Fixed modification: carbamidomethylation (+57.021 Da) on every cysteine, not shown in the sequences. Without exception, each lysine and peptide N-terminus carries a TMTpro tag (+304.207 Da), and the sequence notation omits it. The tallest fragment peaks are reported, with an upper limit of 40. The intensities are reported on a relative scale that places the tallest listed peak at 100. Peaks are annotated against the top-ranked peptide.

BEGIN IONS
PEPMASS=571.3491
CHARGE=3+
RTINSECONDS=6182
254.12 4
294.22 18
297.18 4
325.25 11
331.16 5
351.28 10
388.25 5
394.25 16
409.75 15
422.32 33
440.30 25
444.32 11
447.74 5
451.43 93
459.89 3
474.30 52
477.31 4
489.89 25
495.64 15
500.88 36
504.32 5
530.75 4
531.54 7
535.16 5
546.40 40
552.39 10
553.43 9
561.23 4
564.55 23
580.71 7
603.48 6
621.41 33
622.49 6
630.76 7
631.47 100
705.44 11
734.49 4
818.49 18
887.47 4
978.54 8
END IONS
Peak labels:
451.43 y1 +K
564.55 y2 +L
621.41 y3 +G
734.49 y4 +L
447.74 y5(2+) +C
705.44 b4
818.49 b5 +L
409.75 b5(2+)
978.54 b6 +C
489.89 b6(2+)
631.47 b9(2+) +LGL
603.48 y3-H2O
546.40 b7(2+) or y2-H2O
Best candidate: SELALCLGLK
Match probability: 99%
Next best: nothing close
PTMs: only the fixed ones; Chemical formula: C64[13C]14H136N14[15N]4O21S; Calculated monoisotopic mass: 1711.0199 Da; Cleavages seen: 6 of 9; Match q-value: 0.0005; Protein: Secretagogin (Scgn, Q91WD9)

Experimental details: The sample originates from Mus musculus. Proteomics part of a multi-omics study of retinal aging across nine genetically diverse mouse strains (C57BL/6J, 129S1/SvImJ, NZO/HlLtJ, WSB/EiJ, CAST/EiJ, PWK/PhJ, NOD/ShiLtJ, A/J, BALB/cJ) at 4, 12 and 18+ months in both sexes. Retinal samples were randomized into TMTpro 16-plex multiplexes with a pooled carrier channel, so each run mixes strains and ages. Experimental condition: material: retina; mixed conditions: nine mouse strains at 4, 12 and 18 months, both sexes, plus pooled carrier channel. Protease used: trypsin. Mass spectrometer Orbitrap Eclipse, fragmentation CID. Expect fragment mass errors of up to 0.5 m/z.